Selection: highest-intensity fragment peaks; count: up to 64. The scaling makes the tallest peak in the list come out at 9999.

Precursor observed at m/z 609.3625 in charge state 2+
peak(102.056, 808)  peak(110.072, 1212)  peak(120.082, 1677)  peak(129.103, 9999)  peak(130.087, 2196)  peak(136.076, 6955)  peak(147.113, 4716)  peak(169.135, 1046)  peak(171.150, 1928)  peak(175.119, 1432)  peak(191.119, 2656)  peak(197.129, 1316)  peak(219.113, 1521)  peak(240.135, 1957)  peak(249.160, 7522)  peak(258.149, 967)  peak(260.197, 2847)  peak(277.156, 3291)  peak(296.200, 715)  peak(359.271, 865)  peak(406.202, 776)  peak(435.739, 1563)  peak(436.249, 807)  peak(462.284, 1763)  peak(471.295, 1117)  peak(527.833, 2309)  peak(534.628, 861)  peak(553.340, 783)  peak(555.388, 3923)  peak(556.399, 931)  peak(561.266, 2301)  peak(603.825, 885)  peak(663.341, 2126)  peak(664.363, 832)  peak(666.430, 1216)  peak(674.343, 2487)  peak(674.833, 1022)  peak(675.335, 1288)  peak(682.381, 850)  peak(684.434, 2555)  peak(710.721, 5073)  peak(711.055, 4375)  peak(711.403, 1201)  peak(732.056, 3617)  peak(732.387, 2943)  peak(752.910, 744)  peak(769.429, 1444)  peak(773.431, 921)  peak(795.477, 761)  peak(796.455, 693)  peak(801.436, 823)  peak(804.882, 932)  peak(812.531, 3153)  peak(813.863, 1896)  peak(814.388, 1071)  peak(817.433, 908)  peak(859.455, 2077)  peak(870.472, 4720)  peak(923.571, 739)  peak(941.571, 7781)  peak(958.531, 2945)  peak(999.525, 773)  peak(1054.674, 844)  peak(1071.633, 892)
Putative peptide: YLEKEPVVLK, probability 0.99
Modified residues: none
Elemental formula: C58H96N12O16
Explained intensity: 58%
Backbone bonds with an ion: 8 of 9
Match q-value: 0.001
Source protein: Pyruvate kinase (SAMN02745219_02798, A0A1M6K6L6)
Neutral mass: 1216.710 Da
Peptide ends: one end was not made by the enzyme
Assignments: y1 at 147.113; y2 at 260.197; y3 at 359.271; y5 at 555.388; y6 at 684.434; y7 at 812.531; y8 at 941.571; y8++ at 471.295; y9 at 1054.674; y9++ at 527.833; b2 at 277.156; b3 at 406.202; b5 at 663.341; b7 at 859.455; b8 at 958.531; b9 at 1071.633; y1-H2O at 129.103; y1-NH3 at 130.087; y6-H2O at 666.430; y8-H2O at 923.571; y8-H2O++ at 462.284; a2 at 249.160; int. PV-CO at 169.135; int. PV at 197.129; int. EK-H2O at 240.135; int. EK at 258.149; int. PVV at 296.200; E immonium at 102.056; Y immonium at 136.076

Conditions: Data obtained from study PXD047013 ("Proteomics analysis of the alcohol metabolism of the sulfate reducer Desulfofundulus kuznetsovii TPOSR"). Sample species: Desulfofundulus sp. TPOSR. Sample details: strain: TPOSR (DSM 110707); genome: GCF_011393055.1; material: cells; treatment: lactate (20 mM) as electron donor; time: mid-exponential phase. The peptides come from proteins digested with trypsin. For these measurements the instrument was Orbitrap Exploris 480 and fragmentation was done by HCD.